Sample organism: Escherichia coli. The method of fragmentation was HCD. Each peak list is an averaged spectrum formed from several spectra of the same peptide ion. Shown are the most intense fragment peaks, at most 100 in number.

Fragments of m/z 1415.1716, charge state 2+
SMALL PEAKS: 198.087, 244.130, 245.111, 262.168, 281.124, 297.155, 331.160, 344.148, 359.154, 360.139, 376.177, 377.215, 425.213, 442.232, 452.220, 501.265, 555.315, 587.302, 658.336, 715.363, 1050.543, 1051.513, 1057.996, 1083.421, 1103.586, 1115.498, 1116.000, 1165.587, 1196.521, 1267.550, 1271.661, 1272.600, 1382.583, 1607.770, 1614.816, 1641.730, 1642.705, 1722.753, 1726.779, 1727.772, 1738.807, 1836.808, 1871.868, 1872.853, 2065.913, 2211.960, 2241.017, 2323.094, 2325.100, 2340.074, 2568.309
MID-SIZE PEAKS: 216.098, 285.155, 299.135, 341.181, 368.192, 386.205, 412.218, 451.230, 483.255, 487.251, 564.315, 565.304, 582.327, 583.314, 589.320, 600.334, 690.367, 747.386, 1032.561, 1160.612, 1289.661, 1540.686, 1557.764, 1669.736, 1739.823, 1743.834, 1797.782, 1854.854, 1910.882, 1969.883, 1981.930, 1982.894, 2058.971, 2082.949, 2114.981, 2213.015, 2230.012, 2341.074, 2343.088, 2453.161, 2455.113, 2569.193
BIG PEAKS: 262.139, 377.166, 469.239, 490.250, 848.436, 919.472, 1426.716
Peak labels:
262.14	y2
377.17	y3
490.25	y4
589.32	y5
690.37	y6
747.39	y7
848.44	y8
919.47	y9
1032.56	y10
1103.59	y11
1160.61	y12
1289.66	y13
1426.72	y14
1557.76	y15
1743.83	y16
1871.87	y17
2114.98	y20
1058.00	y20 2+
2230.01	y21
1115.50	y21 2+
2343.09	y22
285.16	b3
386.21	b4
487.25	b5
600.33	b6
715.36	b7
1272.60	b12
1540.69	b14
1669.74	b15
1797.78	b17
1910.88	b18
1981.93	b19
2082.95	b20
2241.02	b22
2340.07	b23
2453.16	b24
244.13	y2-H2O
245.11	y2-NH3
359.15	y3-H2O
360.14	y3-NH3
1271.66	y13-H2O
1854.85	y17-NH3
2325.10	y22-H2O
368.19	b4-H2O
469.24	b5-H2O
582.33	b6-H2O
583.31	b6-NH3
2065.91	b20-NH3
2323.09	b23-NH3
1641.73	a15
2213.02	a22
198.09	internal-NT-H2O
216.10	internal-NT
331.16	internal-ATGT
344.15	internal-IN(deam)D
1116.00	y21 2+ isotope
1872.85	y17 isotope
2341.07	b23 isotope
Peptide call: AVNTTLN(deam)GGEQWMHEGAIATGTVIN(deam)DK
Confidence in the match: 99%
Chemical formula: C120H189N33O44S
Monoisotopic mass: 2828.3287 Da
Matched intensity: 81%
Bonds covered: 21 of 26
Protein match: Antigen 43 (flu, P39180)
Species: Escherichia coli
Order taken from the database: A1-N3, G8-E10, D26-K27